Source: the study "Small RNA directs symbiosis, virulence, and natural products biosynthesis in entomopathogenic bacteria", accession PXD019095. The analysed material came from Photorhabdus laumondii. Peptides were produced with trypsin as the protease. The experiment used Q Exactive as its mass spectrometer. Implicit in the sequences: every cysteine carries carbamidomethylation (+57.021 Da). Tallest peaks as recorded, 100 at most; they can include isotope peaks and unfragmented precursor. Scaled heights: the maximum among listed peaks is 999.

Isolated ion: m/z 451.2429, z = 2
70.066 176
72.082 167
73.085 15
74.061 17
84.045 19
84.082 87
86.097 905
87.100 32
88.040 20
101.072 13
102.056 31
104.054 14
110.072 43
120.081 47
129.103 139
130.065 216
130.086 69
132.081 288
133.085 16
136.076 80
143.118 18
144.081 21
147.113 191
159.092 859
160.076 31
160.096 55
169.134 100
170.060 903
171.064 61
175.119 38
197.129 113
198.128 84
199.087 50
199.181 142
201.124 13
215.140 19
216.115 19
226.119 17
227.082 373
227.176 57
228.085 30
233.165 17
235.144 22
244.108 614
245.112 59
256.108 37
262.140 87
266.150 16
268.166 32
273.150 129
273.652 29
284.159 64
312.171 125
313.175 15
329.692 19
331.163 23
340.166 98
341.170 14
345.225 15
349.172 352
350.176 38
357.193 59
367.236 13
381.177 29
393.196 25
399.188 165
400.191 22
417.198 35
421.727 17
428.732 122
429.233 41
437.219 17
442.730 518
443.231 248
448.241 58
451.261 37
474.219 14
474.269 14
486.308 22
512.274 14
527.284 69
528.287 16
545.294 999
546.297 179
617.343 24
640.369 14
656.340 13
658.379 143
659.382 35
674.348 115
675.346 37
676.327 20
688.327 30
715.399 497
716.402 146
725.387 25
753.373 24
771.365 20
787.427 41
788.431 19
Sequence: WGLPVSDK (0.99)
Modifications: none | Formula: C42H64N10O12 | Theoretical neutral mass: 900.4705 Da | Error: +0.8 ppm | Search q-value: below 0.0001 | Source protein: DNA ligase (ligA, Q7MBH2) | Location: 249-256 | Organism: Photorhabdus laumondii
Assigned peaks:
y1	147.11
y2	262.14
y3	349.17
y4	448.24
y5	545.29
y5 2+	273.15
y6	658.38
y6 2+	329.69
y7	715.40
b2	244.11
b3	357.19
y1-H2O	129.10
y1-NH3	130.09
y3-H2O	331.16
y5-H2O	527.28
a2	216.12
precursor-NH3 2+	442.73
int(PV-CO)	169.13
int(PV)	197.13
int(PVS-H2O)	266.15
int(GLP)	268.17
int(PVS)	284.16
int(GLPV)	367.24
int(PVSD)	399.19
immonium P	70.07
immonium V	72.08
immonium K-NH3	84.08
immonium L/I	86.10
immonium D	88.04
immonium W	159.09
immonium V M+1	73.09
immonium L/I M+1	87.10
immonium W M+1	160.10
b2 M+1	245.11
y5 2+ M+1	273.65
y3 M+1	350.18
int(PVSD) M+1	400.19
precursor-NH3 2+ M+1	443.23
y5-H2O M+1	528.29
y5 M+1	546.30
y6 M+1	659.38
y7 M+1	716.40